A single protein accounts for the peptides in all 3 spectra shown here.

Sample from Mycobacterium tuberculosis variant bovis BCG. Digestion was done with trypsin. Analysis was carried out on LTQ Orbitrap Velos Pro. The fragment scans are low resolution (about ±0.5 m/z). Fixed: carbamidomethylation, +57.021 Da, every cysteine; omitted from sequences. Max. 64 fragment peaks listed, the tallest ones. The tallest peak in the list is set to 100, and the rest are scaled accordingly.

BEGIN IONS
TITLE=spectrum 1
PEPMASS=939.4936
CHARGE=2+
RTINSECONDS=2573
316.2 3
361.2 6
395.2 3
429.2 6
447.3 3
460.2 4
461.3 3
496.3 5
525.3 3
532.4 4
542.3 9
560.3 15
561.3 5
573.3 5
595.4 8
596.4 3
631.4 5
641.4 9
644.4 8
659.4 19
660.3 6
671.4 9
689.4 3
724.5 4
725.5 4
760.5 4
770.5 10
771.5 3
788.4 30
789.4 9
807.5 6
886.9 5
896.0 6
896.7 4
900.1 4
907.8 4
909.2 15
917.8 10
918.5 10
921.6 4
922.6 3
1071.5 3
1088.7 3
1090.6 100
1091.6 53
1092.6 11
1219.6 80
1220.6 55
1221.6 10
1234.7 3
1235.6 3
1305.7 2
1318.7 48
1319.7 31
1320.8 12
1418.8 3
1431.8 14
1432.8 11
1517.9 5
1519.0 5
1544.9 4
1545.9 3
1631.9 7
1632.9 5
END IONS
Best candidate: M(ox)VSLLVEPWYALVGER
Chance of being right: 0.99
Explained peaks: 361.2 is y3; 460.2 is y4; 573.3 is y5; 644.4 is y6; 807.5 is y7; 1090.6 is y9; 1219.6 is y10; 1318.7 is y11; 1431.8 is y12; 1544.9 is y13; 1631.9 is y14; 447.3 is b4; 560.3 is b5; 659.4 is b6; 788.4 is b7; 1071.5 is b9; 1234.7 is b10; 1305.7 is b11; 1418.8 is b12; 1517.9 is b13; 316.2 is b3-18; 429.2 is b4-18; 542.3 is b5-18; 641.4 is b6-18; 770.5 is b7-18; 532.4 is a5; 631.4 is a6; 760.5 is a7; 561.3 is b5 iso1; 660.3 is b6 iso1; 771.5 is b7-18 iso1; 1091.6 is y9 iso1; 1220.6 is y10 iso1; 1235.6 is b10 iso1; 1319.7 is y11 iso1; 1432.8 is y12 iso1; 1519.0 is b13 iso1; 1545.9 is y13 iso1; 1632.9 is y14 iso1

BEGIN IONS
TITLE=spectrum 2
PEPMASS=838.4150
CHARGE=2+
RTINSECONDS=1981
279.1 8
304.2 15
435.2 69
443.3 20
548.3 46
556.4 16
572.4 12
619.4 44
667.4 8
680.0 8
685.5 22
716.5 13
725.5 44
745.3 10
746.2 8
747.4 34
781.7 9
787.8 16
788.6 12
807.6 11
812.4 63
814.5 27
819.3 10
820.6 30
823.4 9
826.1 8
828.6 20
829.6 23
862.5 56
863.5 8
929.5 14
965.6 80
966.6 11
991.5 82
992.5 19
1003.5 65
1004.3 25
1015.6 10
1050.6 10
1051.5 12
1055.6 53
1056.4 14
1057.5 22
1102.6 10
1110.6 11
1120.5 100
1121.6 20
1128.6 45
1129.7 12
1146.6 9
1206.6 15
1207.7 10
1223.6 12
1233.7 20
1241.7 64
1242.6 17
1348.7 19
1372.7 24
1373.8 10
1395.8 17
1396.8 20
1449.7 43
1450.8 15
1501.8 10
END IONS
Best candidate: IITDLEEDQALMER
Chance of being right: 0.99
Explained peaks: 304.2 is y2; 435.2 is y3; 548.3 is y4; 619.4 is y5; 747.4 is y6; 862.5 is y7; 991.5 is y8; 1120.5 is y9; 1233.7 is y10; 1348.7 is y11; 1449.7 is y12; 725.5 is y12^2; 443.3 is b4; 556.4 is b5; 685.5 is b6; 814.5 is b7; 929.5 is b8; 1057.5 is b9; 1128.6 is b10; 1241.7 is b11; 1372.7 is b12; 1501.8 is b13; 1102.6 is y9-18; 716.5 is y12-18^2; 667.4 is b6-18; 1110.6 is b10-18; 1223.6 is b11-18; 829.6 is prec-18^2; 863.5 is y7 iso1; 992.5 is y8 iso1; 1121.6 is y9 iso1; 1129.7 is b10 iso1; 1242.6 is b11 iso1; 1373.8 is b12 iso1; 1450.8 is y12 iso1

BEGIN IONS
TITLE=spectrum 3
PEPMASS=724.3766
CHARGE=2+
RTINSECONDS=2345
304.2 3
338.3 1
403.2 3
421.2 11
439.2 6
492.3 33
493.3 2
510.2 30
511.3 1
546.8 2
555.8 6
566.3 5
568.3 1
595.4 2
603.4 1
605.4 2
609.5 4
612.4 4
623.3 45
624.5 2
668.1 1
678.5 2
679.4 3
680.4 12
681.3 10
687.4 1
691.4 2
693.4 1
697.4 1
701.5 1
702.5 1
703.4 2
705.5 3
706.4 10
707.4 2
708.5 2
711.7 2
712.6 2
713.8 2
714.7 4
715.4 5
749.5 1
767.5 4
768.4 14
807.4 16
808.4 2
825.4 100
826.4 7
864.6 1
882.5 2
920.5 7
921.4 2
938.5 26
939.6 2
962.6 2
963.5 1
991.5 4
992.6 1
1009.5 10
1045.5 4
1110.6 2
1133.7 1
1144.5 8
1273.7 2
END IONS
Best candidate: (pyro)-QLLTALGSDYVER
Chance of being right: 0.99
Explained peaks: 304.2 is y2; 403.2 is y3; 566.3 is y4; 681.3 is y5; 768.4 is y6; 825.4 is y7; 938.5 is y8; 1009.5 is y9; 1110.6 is y10; 555.8 is y10^2; 612.4 is y11^2; 439.2 is b4; 510.2 is b5; 623.3 is b6; 680.4 is b7; 767.5 is b8; 882.5 is b9; 1045.5 is b10; 1144.5 is b11; 1273.7 is b12; 807.4 is y7-18; 920.5 is y8-18; 991.5 is y9-18; 421.2 is b4-18; 492.3 is b5-18; 595.4 is a6; 715.4 is prec-18^2; 511.3 is b5 iso1; 624.5 is b6 iso1; 808.4 is y7-18 iso1; 826.4 is y7 iso1; 939.6 is y8 iso1; 992.6 is y9-18 iso1

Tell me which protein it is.
ESX-5 secretion system protein EccC5 (eccC5, P9WNA5).

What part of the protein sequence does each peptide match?
MVSLLVEPWYALVGER (212-227), IITDLEEDQALMER (550-563), QLLTALGSDYVER (1226-1238).

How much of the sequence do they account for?
3% of the sequence (43 out of 1391 residues).